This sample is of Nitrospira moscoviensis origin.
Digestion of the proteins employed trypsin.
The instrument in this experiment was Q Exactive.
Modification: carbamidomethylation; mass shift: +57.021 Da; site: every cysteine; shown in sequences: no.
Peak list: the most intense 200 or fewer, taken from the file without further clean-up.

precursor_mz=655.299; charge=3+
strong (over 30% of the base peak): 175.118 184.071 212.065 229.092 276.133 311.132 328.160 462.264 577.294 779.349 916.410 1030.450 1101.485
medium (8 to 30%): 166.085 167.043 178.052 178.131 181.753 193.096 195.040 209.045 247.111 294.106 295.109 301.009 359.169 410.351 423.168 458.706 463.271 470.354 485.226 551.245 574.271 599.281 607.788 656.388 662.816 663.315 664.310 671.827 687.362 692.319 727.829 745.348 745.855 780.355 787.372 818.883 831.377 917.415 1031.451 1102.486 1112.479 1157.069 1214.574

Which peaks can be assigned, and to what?
175.118 y1 +R; 462.264 y4 +STV; 577.294 y5 +D; 692.319 y6 +D; 779.349 y7 +S; 916.410 y8 +H; 458.706 y8^2; 1030.450 y9 +N; 1101.485 y10 +A; 551.245 y10^2; 1214.574 y11 +I; 607.788 y11^2; 671.827 y12^2 +Q; 745.348 y13^2 +F; 818.883 y14^2 +M[Oxidation]; 229.092 b2 +NN; 328.160 b3 +V; 599.281 y11-NH3^2; 662.816 y12-H2O^2; 663.315 y12-NH3^2; 212.065 b2-NH3; 311.132 b3-NH3; 247.111 int VM[Oxidation]; 276.133 int FQ; 295.109 int M[Oxidation]F; 423.168 int M[Oxidation]FQ; 463.271 y4 iso1; 745.855 y13^2 iso1; 780.355 y7 iso1; 917.415 y8 iso1; 1031.451 y9 iso1; 1102.486 y10 iso1

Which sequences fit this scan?
NNVM[Oxidation]FQIANHSDDSTVR 99%

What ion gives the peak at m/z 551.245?
m/z 551.245 is assigned as y10^2, that is, the last 10 residues (ANHSDDSTVR), charge 2+.

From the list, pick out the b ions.
b2 and b3.